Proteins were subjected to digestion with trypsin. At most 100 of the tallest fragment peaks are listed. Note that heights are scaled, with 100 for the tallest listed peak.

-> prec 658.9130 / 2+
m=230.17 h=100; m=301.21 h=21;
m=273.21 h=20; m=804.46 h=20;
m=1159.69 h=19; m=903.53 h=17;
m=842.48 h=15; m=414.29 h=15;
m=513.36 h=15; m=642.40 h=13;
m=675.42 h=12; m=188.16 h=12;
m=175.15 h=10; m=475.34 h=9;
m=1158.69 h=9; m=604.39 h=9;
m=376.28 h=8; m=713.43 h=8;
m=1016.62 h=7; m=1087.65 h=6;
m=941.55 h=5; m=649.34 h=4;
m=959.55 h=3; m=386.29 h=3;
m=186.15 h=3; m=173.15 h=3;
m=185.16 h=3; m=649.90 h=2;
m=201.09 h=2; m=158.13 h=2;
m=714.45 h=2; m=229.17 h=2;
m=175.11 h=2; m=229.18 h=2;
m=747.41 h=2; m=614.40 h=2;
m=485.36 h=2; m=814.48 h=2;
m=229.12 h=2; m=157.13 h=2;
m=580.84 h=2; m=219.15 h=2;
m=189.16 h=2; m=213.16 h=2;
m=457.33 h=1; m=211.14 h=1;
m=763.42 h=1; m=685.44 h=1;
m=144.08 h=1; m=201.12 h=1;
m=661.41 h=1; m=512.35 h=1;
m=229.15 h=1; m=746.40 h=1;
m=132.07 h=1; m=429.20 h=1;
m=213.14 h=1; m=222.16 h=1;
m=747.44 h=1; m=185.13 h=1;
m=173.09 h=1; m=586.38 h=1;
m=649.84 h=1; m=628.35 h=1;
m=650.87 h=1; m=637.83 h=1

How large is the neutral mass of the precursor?
From (m/z − 1.00728) × 2 we get 1315.811 Da.

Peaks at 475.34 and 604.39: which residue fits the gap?
Difference 129.05, in line with glutamate (E) (residue mass 129.04).

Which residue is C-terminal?
Residue: lysine (K).

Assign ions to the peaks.
* 376.28 = y1 +K(+229.16)
* 475.34 = y2 +V
* 604.39 = y3 +E
* 675.42 = y4 +A
* 804.46 = y5 +E
* 903.53 = y6 +V
* 1016.62 = y7 +I
* 301.21 = b1 +(+229.16)-A
* 414.29 = b2 +I
* 513.36 = b3 +V
* 642.40 = b4 +E
* 713.43 = b5 +A
* 842.48 = b6 +E
* 941.55 = b7 +V
* 457.33 = y2-H2O
* 586.38 = y3-H2O
* 273.21 = a1
* 386.29 = a2
* 485.36 = a3
* 614.40 = a4
* 685.44 = a5
* 814.48 = a6
* 649.90 = parent-H2O++
* 201.09 = EA internal
* 201.12 = VE-CO internal
* 229.12 = VE internal
* 429.20 = VEAE internal
* 230.17 = tag ion

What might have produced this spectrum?
(+229.16)-AIVEAEVK(+229.16) (prob. 0.99)

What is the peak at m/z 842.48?
The m/z 842.48 peak is b6, meaning the first 6 residues (AIVEAE), charge 1+.